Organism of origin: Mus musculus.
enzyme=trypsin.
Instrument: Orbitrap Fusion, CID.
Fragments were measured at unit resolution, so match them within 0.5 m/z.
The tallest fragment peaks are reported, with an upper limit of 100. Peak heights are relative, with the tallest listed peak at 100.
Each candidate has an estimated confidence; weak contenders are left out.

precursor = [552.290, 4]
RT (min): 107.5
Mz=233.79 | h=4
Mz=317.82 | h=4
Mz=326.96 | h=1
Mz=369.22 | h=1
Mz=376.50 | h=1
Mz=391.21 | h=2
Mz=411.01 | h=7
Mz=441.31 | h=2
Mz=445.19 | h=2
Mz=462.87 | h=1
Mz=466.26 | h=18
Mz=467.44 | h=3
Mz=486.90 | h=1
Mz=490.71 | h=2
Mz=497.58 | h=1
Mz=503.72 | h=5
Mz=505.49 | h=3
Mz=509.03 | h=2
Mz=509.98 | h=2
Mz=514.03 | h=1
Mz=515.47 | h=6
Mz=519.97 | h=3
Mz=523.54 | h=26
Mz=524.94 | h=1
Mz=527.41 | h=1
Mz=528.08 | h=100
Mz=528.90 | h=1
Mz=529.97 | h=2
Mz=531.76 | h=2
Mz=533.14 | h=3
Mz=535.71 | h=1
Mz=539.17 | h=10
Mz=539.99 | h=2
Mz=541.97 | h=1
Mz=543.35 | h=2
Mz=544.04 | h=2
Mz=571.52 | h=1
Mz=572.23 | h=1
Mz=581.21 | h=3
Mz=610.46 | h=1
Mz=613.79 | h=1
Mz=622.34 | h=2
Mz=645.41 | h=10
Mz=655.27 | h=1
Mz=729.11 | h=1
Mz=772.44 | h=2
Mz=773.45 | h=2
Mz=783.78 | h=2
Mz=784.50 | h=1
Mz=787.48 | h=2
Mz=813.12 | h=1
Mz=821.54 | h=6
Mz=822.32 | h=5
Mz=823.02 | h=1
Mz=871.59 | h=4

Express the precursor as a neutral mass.
Subtract 1.00728 from the m/z and multiply the result by 4: 2205.131 Da.

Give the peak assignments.
466.26,y(4)+
233.79,y(4)++
411.01,y(8)++
317.82,b(4)++
505.49,b(7)++ +FVE
821.54,b(13)++
528.08,precursor-H3PO4++++
467.44,y(4)+ M+1

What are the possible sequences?
(+229.16)-APVHFVEPLS(+79.97)PTGVPGHR, 95%

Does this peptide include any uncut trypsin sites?
No missed cleavages.

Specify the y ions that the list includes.
y4 and y8.

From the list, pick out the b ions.
b4, b7 and b13.